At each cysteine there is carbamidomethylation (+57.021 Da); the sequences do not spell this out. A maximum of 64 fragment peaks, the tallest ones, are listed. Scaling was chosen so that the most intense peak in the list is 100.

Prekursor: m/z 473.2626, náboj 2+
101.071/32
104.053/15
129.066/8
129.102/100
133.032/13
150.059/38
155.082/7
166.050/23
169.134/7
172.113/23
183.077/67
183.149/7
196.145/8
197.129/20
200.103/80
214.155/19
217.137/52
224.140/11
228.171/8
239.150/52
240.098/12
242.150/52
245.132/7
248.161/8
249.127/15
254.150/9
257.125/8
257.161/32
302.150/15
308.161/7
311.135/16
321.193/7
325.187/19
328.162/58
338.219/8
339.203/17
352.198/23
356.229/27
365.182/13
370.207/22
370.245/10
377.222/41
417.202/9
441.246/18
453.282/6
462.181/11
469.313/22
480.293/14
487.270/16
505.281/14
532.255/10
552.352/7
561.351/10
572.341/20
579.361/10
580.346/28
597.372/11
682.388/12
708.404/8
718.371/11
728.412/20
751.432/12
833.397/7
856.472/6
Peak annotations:
ion	m/z
Imm-Q	101.071
Imm-M	104.053
y1	150.059
b2-17	183.077
b2	200.103
y2	249.127
b3-17	311.135
b3	328.162
int. QKV	356.229
int. QQI	370.207
int. IQK	370.245
y3	377.222
b4	441.246
int. IQKV	469.313
y4-18	487.270
y4	505.281
Best hit: AQQIQKVM
Chance of being right: 99%
Molecular formula: C40H72N12O12S | Precursor error: -0.7 ppm | Cleavages seen: 6 of 7 | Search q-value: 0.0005 | Protein match: Eukaryotic initiation factor 4A (inf-1, P27639) | Organism: Caenorhabditis elegans | Order not shown by the fragments: A1-Q2

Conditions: Derived from Caenorhabditis elegans. The peptides come from proteins digested with chymotrypsin.